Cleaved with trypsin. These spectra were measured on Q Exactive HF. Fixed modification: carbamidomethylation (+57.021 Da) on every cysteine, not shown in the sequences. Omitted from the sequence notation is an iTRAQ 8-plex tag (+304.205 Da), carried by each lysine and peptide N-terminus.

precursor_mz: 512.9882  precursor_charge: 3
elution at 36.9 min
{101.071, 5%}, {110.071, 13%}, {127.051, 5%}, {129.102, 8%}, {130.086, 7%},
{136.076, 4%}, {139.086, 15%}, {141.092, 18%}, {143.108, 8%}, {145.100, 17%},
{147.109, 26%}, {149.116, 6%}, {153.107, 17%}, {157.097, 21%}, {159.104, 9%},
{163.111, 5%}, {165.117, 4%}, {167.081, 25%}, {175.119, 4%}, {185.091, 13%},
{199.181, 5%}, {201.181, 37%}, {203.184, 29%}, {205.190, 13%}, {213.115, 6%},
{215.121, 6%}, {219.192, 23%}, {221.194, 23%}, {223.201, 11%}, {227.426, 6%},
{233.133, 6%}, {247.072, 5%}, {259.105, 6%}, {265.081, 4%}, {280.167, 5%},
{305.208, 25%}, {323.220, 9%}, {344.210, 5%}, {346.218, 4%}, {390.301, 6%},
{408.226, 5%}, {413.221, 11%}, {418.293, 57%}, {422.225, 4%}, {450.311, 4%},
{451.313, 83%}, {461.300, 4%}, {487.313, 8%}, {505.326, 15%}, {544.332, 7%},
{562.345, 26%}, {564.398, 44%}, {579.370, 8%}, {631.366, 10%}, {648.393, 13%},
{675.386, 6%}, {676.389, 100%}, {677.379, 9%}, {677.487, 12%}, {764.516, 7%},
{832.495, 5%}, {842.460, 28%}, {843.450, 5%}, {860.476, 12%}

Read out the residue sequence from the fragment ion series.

Precursor m/z 512.9882, charge 3+, neutral mass 1535.943 Da.

The y ladder begins at 19.018 (water plus a proton) and is read from the C-terminus:
y1 451.313: +432.295 = K(+304.21)
y2 564.398: +113.085 = L/I
y3 677.487: +113.089 = L/I
y4 764.516: +87.029 = S
Last y ion to whole peptide (MH+): 772.43 = an unresolved gap

b ions read from the N-terminal end; the starting point is a proton (1.007):
b1 418.293: +417.286 = L/I with the terminal +304.21
b2 505.326: +87.033 = S
b3 562.345: +57.019 = G
b4 676.389: +114.044 = N
b6 860.476: +184.087 = a gap that could be P + S
Delta mass, final b ion to full peptide (MH+ minus water): 658.46 = an unresolved gap

b 676.389 plus y 764.516 differs from the neutral mass plus two protons by 97.05 = P

Peptide match ISGNPSLIK; calc. mass 1535.950 Da. These steps cannot tell L from I.

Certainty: 0.99
Matched peaks: 451.313 -> y1, 564.398 -> y2, 677.487 -> y3, 764.516 -> y4, 418.293 -> b1, 505.326 -> b2, 562.345 -> b3, 676.389 -> b4, 860.476 -> b6, 487.313 -> b2-H2O, 544.332 -> b3-H2O, 842.460 -> b6-H2O, 843.450 -> b6-NH3, 390.301 -> a1, 648.393 -> a4, 157.097 -> internal-PS-CO, 167.081 -> internal-PS-H2O, 185.091 -> internal-PS